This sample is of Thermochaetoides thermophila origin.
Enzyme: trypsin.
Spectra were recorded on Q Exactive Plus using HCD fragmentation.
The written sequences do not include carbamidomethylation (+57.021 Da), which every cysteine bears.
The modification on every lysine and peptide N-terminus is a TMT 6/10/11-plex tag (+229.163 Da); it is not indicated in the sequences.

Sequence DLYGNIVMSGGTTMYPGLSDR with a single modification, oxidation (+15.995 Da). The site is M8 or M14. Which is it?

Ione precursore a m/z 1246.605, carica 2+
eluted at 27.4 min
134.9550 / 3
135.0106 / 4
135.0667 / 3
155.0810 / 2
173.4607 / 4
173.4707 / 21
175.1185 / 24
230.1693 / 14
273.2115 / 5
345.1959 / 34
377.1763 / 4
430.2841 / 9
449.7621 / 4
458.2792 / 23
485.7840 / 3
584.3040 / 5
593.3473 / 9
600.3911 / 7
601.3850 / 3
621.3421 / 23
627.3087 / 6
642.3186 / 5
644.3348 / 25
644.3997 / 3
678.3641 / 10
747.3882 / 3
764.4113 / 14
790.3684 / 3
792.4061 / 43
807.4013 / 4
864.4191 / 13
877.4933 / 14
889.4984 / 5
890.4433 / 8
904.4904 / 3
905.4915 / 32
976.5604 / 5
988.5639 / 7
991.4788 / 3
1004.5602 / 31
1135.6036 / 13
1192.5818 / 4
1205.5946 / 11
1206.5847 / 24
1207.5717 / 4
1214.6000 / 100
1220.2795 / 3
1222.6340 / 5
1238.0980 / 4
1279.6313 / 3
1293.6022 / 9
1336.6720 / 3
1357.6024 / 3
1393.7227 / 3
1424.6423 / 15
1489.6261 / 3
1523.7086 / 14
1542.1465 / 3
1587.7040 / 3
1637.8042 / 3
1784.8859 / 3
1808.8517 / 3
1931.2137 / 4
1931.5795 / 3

The location is M14: DLYGNIVMSGGTTM[Oxidation]YPGLSDR. It is M14, and not M8, that fits b8 at 1135.6036, b9 at 1222.6340 and y13 at 1357.6024.

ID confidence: confident
Assignments: 175.1185 (y1), 377.1763 (y3), 644.3348 (y6), 807.4013 (y7), 1357.6024 (y13), 1587.7040 (y15), 345.1959 (b1), 458.2792 (b2), 621.3421 (b3), 678.3641 (b4), 792.4061 (b5), 905.4915 (b6), 1004.5602 (b7), 1135.6036 (b8), 1222.6340 (b9), 1336.6720 (b11), 627.3087 (y6-17), 790.3684 (y7-17), 991.4788 (y9-64), 1293.6022 (y13-64), 1424.6423 (y14-64), 1523.7086 (y15-64), 1205.5946 (b9-17), 430.2841 (a2), 593.3473 (a3), 764.4113 (a5), 877.4933 (a6), 976.5604 (a7), 1214.6000 (prec-64^2+), 1238.0980 (prec-17^2+), 155.0810 (PG internal), 230.1693 (cleaved tag)